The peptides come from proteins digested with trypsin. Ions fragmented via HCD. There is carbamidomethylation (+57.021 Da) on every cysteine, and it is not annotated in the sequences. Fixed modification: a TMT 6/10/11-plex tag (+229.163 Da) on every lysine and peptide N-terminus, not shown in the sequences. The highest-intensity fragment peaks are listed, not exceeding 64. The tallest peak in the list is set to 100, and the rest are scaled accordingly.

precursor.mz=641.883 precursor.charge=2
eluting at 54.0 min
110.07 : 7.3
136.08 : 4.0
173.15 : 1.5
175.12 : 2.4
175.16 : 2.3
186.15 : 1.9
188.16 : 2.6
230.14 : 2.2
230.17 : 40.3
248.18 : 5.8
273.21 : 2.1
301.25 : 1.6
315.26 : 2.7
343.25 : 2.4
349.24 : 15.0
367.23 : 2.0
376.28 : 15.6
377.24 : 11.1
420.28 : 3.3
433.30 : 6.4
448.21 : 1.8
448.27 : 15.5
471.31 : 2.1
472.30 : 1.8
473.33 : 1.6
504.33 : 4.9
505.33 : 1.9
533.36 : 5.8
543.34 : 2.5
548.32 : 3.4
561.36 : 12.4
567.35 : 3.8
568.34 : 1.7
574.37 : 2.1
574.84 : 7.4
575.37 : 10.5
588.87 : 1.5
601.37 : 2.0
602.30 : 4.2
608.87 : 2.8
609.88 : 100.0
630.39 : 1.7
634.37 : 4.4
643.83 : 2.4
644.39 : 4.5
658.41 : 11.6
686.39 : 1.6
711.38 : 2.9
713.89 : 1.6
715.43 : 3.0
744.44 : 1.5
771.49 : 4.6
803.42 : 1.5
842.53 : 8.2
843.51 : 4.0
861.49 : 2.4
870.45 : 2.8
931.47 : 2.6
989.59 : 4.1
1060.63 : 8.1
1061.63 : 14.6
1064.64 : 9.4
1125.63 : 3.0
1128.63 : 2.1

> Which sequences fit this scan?
FALM[Oxidation]AQK
Match confidence: 0.98

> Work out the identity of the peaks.
376.28 is y1, 504.33 is y2, 575.37 is y3, 377.24 is b1, 448.27 is b2, 561.36 is b3, 658.41 is y4-CH4SO, 771.49 is y5-CH4SO, 842.53 is y6-CH4SO, 644.39 is b4-CH4SO, 715.43 is b5-CH4SO, 349.24 is a1, 420.28 is a2, 533.36 is a3, 609.88 is precursor-CH4SO++, 230.17 is intact tag

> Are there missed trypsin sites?
Missed sites: 0.

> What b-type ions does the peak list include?
b1, b2 and b3.

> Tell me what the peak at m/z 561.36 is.
At m/z 561.36 the ion is b3, which denotes the first 3 residues (FAL), charge 1+.

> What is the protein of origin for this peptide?
Complex I assembly factor ACAD9, mitochondrial (ACAD9, Q9H845, Homo sapiens), residues 346 to 352 (not unique: other genes encoding it, 1).